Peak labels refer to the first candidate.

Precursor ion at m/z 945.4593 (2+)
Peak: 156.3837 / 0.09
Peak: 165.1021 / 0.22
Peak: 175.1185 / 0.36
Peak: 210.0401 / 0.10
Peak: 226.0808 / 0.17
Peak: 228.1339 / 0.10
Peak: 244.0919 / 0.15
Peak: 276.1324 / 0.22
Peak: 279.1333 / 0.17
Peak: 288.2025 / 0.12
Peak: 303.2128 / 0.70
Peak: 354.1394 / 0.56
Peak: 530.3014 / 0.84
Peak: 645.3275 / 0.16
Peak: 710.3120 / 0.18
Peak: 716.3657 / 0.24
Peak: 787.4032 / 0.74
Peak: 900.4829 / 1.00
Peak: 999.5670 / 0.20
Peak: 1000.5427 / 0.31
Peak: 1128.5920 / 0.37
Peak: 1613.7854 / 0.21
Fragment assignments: y1 = 175.12; internal-EN-H2O = 226.08; internal-NL = 228.13; internal-EN = 244.09; y2 = 288.20; y5 = 530.30; y6 = 645.33; y7 = 716.37; y8 = 787.40; y9 = 900.48; y10 = 999.57; y11 = 1128.59; y15 = 1613.79
Peptide: FENENQEVIAADGANLR
Estimated probability: 0.90
Modified residues: none
Elemental formula: C79H124N24O30
Monoisotopic mass: 1888.8915 Da
Precursor mass error: +6.6 ppm
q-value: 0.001

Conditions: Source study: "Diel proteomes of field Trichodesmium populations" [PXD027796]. Sample details: organism: Trichodesmium; material: colonies of mixed morphology; setting: open ocean surface, subtropical Atlantic; extract: SDS protein extract, tryptic digest. The digestion used trypsin. MS instrument: Q Exactive HF.